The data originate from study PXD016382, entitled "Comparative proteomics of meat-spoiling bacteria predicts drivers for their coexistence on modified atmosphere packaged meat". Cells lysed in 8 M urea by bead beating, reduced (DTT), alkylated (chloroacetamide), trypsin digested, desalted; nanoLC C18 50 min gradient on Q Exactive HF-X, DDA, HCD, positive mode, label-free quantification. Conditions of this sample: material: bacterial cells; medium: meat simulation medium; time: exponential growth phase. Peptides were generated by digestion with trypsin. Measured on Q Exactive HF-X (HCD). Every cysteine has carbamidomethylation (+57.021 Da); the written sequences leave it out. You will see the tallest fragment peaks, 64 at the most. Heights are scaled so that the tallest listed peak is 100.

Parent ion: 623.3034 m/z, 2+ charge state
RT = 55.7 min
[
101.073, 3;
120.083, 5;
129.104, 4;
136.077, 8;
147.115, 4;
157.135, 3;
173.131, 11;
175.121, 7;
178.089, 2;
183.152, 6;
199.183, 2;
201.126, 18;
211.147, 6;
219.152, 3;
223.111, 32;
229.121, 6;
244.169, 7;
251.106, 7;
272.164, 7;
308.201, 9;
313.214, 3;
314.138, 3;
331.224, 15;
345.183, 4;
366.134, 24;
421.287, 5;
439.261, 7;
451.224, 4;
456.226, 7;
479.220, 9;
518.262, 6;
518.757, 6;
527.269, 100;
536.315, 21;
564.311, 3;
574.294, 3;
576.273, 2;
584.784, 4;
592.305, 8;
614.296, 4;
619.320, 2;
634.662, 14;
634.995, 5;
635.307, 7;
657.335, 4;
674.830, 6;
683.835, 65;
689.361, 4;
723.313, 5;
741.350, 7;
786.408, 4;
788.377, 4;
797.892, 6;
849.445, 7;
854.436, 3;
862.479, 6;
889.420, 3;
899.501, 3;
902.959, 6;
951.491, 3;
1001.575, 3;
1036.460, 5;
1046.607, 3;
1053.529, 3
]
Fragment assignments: 101.073 (a1+); 120.083 (Imm-F); 129.104 (y1-H2O+); 147.115 (y1+); 614.296 (parent-H2O++); 657.335 (y5+); 788.377 (y6+); 889.420 (y7+)
Best match: QDLTMFDFTK (90%)
Theoretical neutral mass: 1244.5747 Da
Error: +14.1 ppm
Bonds covered: 4 of 9
Protein match: Glycoside hydrolase family 13 protein (RAK27_08040, A0AAW9JPM0)
Position in protein: 494-503